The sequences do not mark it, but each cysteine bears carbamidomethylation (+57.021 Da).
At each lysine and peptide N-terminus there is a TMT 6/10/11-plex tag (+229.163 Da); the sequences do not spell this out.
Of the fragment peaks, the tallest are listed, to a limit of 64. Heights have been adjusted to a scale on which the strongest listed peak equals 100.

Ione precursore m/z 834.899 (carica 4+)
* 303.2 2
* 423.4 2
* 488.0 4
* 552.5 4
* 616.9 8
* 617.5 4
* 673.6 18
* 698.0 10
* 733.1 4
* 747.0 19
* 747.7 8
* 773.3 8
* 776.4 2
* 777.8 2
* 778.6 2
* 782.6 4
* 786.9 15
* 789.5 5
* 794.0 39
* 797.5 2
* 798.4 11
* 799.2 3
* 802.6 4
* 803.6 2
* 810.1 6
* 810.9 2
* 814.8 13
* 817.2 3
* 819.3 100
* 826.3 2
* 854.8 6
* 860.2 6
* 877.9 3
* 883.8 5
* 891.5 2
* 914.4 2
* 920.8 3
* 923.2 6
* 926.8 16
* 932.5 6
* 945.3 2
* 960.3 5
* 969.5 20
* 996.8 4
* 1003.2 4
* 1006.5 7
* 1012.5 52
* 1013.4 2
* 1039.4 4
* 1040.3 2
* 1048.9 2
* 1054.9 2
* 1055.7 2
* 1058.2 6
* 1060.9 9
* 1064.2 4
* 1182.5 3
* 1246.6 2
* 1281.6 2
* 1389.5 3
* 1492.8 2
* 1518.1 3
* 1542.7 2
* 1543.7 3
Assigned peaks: 303.2 y2, 776.4 y6, 810.1 y13^2, 423.4 b3^2, 488.0 b4^2, 552.5 b5^2, 616.9 b6^2, 673.6 b7^2, 1492.8 b8, 747.0 b8^2, 698.0 b13^3, 926.8 b19^3, 969.5 b20^3, 1012.5 b21^3
Best candidate: EKEEEELFPESERPEMLSEQEHM[Oxidation]
Chance of being right: 0.90
Alternatives: EKEEEELFPESERPEM[Oxidation]LSEQEHM 0.05
The peaks do not settle the modification site.
Bonds covered: 12 of 22
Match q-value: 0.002
From protein: Poly(U)-binding-splicing factor PUF60 (PUF60, Q9UHX1)
Protein positions: 418-440
Organism: Homo sapiens
Specificity: one end was not made by the enzyme
Residues the ladder does not order: E1-E3, P9-E10, S11-R13, P14-L17, S18-E19, H22-M23

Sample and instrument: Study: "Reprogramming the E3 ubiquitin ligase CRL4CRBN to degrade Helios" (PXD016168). Organism(s): Homo sapiens. Conditions of this sample: run type: fraction series; strain: Jurkat; material: cells; health: T-cell acute lymphoblastic leukemia cell line; time: 4 hours; tmt channels: vehicle (DMSO) x3, ALV1 1 µM, ALV2 1 µM; fraction: 11. Digest: trypsin. How were the spectra acquired? On Orbitrap Fusion Lumos, using CID. Fragment m/z values are accurate only to about 0.5.